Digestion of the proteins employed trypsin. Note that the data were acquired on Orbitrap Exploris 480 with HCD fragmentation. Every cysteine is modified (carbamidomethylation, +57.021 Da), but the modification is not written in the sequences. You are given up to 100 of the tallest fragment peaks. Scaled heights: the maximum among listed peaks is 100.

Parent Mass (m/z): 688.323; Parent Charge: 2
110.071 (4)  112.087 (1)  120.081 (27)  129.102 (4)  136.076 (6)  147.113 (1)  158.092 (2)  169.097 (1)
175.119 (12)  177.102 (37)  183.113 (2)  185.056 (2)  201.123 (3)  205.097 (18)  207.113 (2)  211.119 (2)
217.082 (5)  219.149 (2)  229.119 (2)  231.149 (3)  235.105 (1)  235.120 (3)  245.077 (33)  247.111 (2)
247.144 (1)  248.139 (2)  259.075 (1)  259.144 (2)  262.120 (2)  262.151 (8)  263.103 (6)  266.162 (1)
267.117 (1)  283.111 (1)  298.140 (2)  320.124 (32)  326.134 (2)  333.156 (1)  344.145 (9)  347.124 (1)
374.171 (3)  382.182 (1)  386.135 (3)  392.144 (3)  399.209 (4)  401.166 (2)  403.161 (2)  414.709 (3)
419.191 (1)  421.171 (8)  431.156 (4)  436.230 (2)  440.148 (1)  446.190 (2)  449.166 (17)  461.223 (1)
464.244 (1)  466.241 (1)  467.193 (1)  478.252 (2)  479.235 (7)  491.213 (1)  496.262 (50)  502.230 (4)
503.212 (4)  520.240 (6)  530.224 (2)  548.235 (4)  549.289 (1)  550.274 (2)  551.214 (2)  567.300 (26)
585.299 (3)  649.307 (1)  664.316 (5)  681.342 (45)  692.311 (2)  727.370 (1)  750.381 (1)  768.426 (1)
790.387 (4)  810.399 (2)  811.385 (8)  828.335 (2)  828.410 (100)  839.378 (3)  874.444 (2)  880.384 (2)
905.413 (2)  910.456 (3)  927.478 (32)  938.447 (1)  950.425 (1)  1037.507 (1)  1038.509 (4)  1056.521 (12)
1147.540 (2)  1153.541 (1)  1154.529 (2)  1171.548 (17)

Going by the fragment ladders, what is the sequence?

The precursor's neutral mass is 1374.631 Da, given m/z 688.323 and charge 2+.

y series, C-terminal residue first, counted from water plus a proton (19.018):
y1 175.119: +156.101 = R
y2 262.151: +87.032 = S
y3 399.209: +137.058 = H
y4 496.262: +97.053 = P
y5 567.300: +71.038 = A
y6 681.342: +114.042 = N
y7 828.410: +147.068 = F
y8 927.478: +99.068 = V
y9 1056.521: +129.043 = E
y10 1171.548: +115.027 = D
Whole peptide (MH+) minus the last y ion: 204.09 = a gap (could be F + G, in either order)

b ladder (N-terminus first), start = proton (1.007):
b2 205.097: +204.090 = a gap (could be F + G, in either order)
b3 320.124: +115.027 = D
b4 449.166: +129.042 = E
b5 548.235: +99.069 = V
b(n) 880.384: +332.149 = a stretch of undetermined residues

Sequence with mass gaps: [gap 204.090]DEVFNAPHSR.

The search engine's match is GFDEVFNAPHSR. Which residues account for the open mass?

GF accounts for the 204.090 gap (calc. 204.090).
Peptide mass: 1374.632 Da (calculated).

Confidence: 99%
Peak identities: imm(H) = 110.071; imm(R-NH3) = 112.087; imm(F) = 120.081; y1-NH3 = 158.092; AP internal = 169.097; y1 = 175.119; a2 = 177.102; EV-CO internal = 201.123; b2 = 205.097; DE-CO internal = 217.082; VF-CO internal = 219.149; EV internal = 229.119; PH internal = 235.120; DE internal = 245.077; VF internal = 247.144; FN internal = 262.120; y2 = 262.151; FD internal = 263.103; b3 = 320.124; DEV-H2O internal = 326.134; FNA internal = 333.156; DEV internal = 344.145; y3-NH3 = 382.182; FDE internal = 392.144; y3 = 399.209; y7 2+ = 414.709; a4 = 421.171; b4-H2O = 431.156; b4 = 449.166; y8 2+ = 464.244; y4-H2O = 478.252; y4-NH3 = 479.235; FDEV internal = 491.213; y4 = 496.262; a5 = 520.240; b5-H2O = 530.224; b5 = 548.235; y5-H2O = 549.289; y5-NH3 = 550.274; y5 = 567.300; y6-NH3 = 664.316; y6 = 681.342; y7-H2O = 810.399; y7-NH3 = 811.385; y7 = 828.410; b8 = 880.384; y8-NH3 = 910.456; y8 = 927.478; y9-H2O = 1038.509; y9 = 1056.521; y10-H2O = 1153.541; y10-NH3 = 1154.529; y10 = 1171.548
Further peaks fit a co-eluting peptide: ARLEDAAFYYR [z=2] - b5 = 585.299; b7 = 727.370; y6 = 790.387; b8 = 874.444; y7 = 905.413; b9 = 1037.507; y9 = 1147.540